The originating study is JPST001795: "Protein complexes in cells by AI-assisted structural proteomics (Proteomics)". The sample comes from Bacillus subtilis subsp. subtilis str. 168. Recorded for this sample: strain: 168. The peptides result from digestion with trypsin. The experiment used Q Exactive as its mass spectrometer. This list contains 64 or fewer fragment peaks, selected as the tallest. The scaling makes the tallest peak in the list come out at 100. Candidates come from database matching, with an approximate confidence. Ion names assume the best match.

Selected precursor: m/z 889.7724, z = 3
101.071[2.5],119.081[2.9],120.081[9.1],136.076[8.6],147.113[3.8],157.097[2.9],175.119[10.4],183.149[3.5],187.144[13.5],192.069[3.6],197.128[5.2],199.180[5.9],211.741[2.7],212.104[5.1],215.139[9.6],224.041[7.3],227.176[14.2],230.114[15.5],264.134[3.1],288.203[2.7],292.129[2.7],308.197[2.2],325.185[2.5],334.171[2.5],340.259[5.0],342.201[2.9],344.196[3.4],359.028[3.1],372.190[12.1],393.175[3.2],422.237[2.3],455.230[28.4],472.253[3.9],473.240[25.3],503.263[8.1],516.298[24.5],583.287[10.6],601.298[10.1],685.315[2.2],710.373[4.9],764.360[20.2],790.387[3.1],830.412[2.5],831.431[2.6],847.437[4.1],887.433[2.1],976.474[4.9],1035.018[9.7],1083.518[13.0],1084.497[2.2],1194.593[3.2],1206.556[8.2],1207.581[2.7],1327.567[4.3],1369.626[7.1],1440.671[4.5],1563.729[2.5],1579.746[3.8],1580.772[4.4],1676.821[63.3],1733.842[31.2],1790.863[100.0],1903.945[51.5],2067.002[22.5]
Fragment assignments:
175.119	y1+ +R
288.203	y2+ +L
516.298	y4+ +PM
710.373	y6+ +GH
847.437	y7+ +H
976.474	y8+ +E
1206.556	y10+ +TE
1369.626	y11+ +Y
685.315	y11++
1579.746	y13+ +PL
790.387	y13++
1676.821	y14+ +P
1733.842	y15+ +G
1790.863	y16+ +G
1903.945	y17+ +L
2067.002	y18+ +Y
372.190	b3+ +(-17.03)-QFL
473.240	b4+ +T
601.298	b5+ +Q
764.360	b6+ +Y
830.412	y7-NH3+
887.433	y16-NH3++
455.230	b4-H2O+
583.287	b5-H2O+
344.196	a3+
187.144	internal-LT-CO
197.128	internal-LT-H2O
212.104	internal-GGP
215.139	internal-LT
230.114	internal-TQ
264.134	internal-QY-CO
292.129	internal-QY
308.197	internal-PPL
325.185	internal-LGGP
393.175	internal-TQY
101.071	imm Q
120.081	imm F
136.076	imm Y
Putative peptide: (-17.03)-QFLTQYLGGPPLYTEEHGHPMLR
Conf.: high, 99%
Monoisotopic mass: 2666.2951 Da | Mass error: +0.1 ppm | Backbone bonds with an ion: 16 of 22 | Protein match: Group 2 truncated hemoglobin YjbI (yjbI, O31607) | Order taken from the database: Q1-L3, P11-L12, T14-E15, G18-H19, P20-M21